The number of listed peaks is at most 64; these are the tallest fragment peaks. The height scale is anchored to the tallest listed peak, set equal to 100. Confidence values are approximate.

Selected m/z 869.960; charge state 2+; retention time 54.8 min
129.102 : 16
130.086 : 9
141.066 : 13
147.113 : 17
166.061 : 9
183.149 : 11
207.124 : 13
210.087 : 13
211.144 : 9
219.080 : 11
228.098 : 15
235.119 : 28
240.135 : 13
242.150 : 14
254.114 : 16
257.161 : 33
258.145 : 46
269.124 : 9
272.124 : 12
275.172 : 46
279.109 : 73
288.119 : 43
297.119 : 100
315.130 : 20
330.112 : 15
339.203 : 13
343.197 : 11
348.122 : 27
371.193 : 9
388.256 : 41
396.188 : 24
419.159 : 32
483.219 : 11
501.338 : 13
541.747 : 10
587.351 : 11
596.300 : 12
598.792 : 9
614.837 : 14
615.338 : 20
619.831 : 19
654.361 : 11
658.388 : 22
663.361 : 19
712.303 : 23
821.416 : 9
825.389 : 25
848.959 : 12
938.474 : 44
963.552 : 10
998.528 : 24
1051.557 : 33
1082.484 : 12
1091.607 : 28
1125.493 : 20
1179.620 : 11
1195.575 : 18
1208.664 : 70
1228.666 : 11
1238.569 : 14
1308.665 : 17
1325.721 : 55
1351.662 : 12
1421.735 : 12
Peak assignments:
mz,ion
129.102,y(1)-H2O
130.086,y(1)-NH3
141.066,b(1)
147.113,y(1)
210.087,b(2)-H2O
228.098,b(2)
257.161,y(2)-H2O
258.145,y(2)-NH3
275.172,y(2)
297.119,b(3)-H2O
315.130,b(3)
371.193,int(SSVP)
388.256,y(3)
396.188,b(4)-H2O
501.338,y(4)
614.837,y(11)++
615.338,y(11)++ isotope
654.361,y(12)-H2O++
663.361,y(12)++
963.552,y(8)
1091.607,y(10)
1125.493,b(11)
1228.666,y(11)
1238.569,b(12)
1325.721,y(12)
1351.662,b(13)
Proposed peptide: [Carbamyl]-PSSVPHGAGYELLIQK
Confidence: 0.99
Alternative assignments: none in contention
Modified residues: carbamylation on the N-terminus
Elemental formula: C78H123N21O24
Calculated monoisotopic mass: 1737.9050 Da
Share of listed intensity explained: 45%
Bond coverage: 12 of 15
Source protein: Isochorismatase domain-containing protein 1 (ISOC1, Q96CN7)
Protein positions: 38-53
Taxon: Homo sapiens

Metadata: Source species: Homo sapiens. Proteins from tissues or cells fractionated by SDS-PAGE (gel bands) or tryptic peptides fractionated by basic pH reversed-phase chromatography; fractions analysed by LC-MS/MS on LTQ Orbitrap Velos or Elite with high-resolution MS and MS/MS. The sample: clinical group: histologically normal; time: adult; material: CD4+ T cells; extract: basic reversed-phase peptide fractionation; method: basic reversed-phase fractionation, LTQ Orbitrap Elite; fraction: 12. The protease used was trypsin. The fragmentation method was HCD.